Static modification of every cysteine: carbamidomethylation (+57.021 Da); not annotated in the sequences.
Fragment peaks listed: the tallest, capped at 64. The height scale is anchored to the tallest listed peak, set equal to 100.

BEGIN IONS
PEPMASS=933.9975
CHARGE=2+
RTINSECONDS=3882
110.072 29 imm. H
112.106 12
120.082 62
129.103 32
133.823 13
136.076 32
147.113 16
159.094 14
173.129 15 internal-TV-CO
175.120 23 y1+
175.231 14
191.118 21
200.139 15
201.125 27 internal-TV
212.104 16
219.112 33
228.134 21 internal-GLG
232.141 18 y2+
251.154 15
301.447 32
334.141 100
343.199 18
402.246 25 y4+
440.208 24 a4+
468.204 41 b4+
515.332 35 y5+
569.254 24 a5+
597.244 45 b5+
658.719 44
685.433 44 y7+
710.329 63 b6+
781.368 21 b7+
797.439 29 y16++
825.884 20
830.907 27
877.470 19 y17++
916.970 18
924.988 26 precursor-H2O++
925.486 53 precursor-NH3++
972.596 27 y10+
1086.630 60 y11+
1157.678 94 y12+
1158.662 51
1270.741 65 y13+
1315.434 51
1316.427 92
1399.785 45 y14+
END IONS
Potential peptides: {"LCGHELANSTVGILGLGR": "99%"}
PTMs: only the fixed ones | Molecular formula: C79H135N25O25S | Backbone bonds with an ion: 12 of 17 | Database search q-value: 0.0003 | Protein match: Glyoxylate reductase/hydroxypyruvate reductase (grhprb, F1QYH7) | Location: 179-196 | Protein's organism: Danio rerio | Observed mass: 1865.980 Da | Termini: one end was not made by the enzyme | Order not shown by the fragments: G3-H4, S9-V11, G12-I13, G15-L16

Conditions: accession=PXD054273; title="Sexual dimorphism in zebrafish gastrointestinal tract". The sample was obtained from Danio rerio. GI tract homogenized in 1% SDS with sonication; proteins run ~2 cm into 12% SDS-PAGE, in-gel reduction, alkylation and trypsin digestion; peptides extracted with formic acid/acetonitrile; label-free LC-MS/MS on Q Exactive HF. Recorded for this sample: material: gastrointestinal tract. Protease: trypsin. Measured on Q Exactive HF (HCD).